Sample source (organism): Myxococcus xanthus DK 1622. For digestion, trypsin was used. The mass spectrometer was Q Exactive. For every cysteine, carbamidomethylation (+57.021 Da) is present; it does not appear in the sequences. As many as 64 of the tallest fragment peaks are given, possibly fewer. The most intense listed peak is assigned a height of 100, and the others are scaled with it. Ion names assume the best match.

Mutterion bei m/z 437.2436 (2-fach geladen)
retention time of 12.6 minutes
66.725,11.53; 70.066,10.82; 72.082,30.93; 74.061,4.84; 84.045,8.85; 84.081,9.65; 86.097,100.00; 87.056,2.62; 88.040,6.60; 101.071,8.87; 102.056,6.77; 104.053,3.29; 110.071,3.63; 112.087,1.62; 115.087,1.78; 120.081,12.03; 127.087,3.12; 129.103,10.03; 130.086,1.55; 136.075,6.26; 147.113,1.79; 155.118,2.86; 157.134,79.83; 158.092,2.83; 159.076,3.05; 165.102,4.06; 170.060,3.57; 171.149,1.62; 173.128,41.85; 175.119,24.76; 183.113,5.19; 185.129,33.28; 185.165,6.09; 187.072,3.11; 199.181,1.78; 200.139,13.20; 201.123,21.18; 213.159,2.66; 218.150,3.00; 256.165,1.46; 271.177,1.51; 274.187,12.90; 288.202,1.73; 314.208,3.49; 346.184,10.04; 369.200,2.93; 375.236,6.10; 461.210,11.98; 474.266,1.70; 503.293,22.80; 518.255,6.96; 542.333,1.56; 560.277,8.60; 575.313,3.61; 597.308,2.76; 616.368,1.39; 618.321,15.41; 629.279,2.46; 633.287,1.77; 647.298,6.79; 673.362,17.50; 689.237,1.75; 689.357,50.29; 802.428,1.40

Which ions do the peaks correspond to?
84.05: immonium Q-NH3
86.10: immonium L/I
88.04: immonium D
101.07: immonium Q
112.09: immonium R-NH3
157.13: a2
158.09: y1-NH3
159.08: AD-CO internal
173.13: SI-CO internal
175.12: y1
183.11: SI-H2O internal
185.13: b2
187.07: AD internal
201.12: SI internal
256.17: b3
271.18: y2-NH3
288.20: y2
375.24: y3
503.29: y4
618.32: y5
689.36: y6

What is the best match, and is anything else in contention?
ALADQSIR
Estimated confidence: 0.99

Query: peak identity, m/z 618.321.
The ion y5 accounts for m/z 618.321: the last 5 residues (DQSIR), charge 1+.